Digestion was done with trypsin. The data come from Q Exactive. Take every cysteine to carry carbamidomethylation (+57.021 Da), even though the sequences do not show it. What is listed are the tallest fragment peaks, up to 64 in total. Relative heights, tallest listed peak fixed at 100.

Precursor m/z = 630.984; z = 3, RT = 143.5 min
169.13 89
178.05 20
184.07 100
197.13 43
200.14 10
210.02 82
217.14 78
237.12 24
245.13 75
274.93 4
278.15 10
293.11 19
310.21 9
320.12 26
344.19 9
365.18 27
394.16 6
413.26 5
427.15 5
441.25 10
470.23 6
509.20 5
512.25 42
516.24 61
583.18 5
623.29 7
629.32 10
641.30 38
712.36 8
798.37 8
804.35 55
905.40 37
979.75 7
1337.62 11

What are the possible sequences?
IMIPVFGDLTYEFSMK (99%)

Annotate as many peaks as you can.
217.14 (a2); 245.13 (b2); 278.15 (y2); 310.21 (internal-IPV); 320.12 (internal-FGD); 344.19 (internal-PVF); 365.18 (y3); 394.16 (internal-TYE); 441.25 (internal-MIPV); 512.25 (y4); 516.24 (internal-PVFGD); 623.29 (y5-H2O); 629.32 (internal-PVFGDL); 641.30 (y5); 804.35 (y6); 905.40 (y7); 1337.62 (y11)

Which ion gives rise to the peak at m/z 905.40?
The peak at m/z 905.40 is y7: the last 7 residues (TYEFSMK), charge 1+.

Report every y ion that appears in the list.
y2, y3, y4, y5, y6, y7 and y11.

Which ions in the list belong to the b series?
b2.